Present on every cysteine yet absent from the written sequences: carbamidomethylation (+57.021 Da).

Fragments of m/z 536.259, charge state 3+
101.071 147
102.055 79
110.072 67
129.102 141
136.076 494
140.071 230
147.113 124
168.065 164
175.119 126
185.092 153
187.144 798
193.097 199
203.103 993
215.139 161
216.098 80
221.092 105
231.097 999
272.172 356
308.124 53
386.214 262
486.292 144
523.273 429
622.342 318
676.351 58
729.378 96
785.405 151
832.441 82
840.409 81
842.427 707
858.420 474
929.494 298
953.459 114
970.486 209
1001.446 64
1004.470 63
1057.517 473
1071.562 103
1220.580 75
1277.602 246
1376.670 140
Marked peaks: 175.12 (y1 +R), 272.17 (y2 +P), 386.21 (y3 +N), 523.27 (y4 +H), 622.34 (y5 +V), 785.41 (y6 +Y), 842.43 (y7 +G), 970.49 (y8 +Q), 1057.52 (y9 +S), 1220.58 (y10 +Y), 1277.60 (y11 +G), 1376.67 (y12 +V), 231.10 (b2 +TE), 953.46 (y8-NH3), 203.10 (a2), 193.10 (int. GY-CO), 216.10 (int. SQ), 221.09 (int. GY), 308.12 (int. GYS), 101.07 (imm. Q), 102.06 (imm. E), 110.07 (imm. H), 136.08 (imm. Y)
Ranking:
1. TEVGYSQGYVHNPR (99%)
Molecular formula: C70H103N21O23
Intensity explained: 68%
Bonds covered: 12 of 13
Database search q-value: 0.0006
Order not fixed by the main ion series: T1-E2

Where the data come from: The sample under study is from Nicotiana benthamiana. Conditions of this sample: material: leaf; extract: streptavidin-enriched biotinylated proteins; treatment: biotin labelling; method: Q Exactive HF, top7; pooled peak list. Digestion protease: trypsin. Processing: isotope clusters collapsed and converted to charge 1; other peaks left as measured.